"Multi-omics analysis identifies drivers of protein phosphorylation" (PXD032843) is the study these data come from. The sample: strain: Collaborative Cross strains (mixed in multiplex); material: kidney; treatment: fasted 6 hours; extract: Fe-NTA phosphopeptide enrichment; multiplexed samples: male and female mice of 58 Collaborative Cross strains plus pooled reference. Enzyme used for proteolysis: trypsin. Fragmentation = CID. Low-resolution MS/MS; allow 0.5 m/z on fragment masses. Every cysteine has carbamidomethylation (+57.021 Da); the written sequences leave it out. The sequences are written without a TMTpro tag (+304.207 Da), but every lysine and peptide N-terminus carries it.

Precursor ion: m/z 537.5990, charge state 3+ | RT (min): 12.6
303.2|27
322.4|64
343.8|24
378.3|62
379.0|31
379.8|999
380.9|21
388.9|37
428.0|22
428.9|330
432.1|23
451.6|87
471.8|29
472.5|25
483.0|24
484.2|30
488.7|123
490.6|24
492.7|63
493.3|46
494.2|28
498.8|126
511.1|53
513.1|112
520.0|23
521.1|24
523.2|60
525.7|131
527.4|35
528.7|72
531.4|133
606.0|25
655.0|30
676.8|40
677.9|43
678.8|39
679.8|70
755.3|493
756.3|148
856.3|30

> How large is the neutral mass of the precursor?
It is 1609.775 Da, since (m/z − 1.00728) × 3 gives that value.

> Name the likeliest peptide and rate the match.
#1 RLS(+79.97)DPPEEAGR (confidence 0.98)

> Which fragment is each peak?
303.2 y3, 322.4 b3-H3PO4 2+, 378.3 y7 2+, 379.8 b4-H3PO4 2+, 428.9 b4 2+, 432.1 y4, 525.7 b6 2+, 606.0 b8-H3PO4 2+, 655.0 b8 2+, 755.3 y7, 756.3 y7 M+1

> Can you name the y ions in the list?
y3, y4 and y7.

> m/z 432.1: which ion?
Identity of m/z 432.1: y4 - the last 4 residues (EAGR), charge 1+.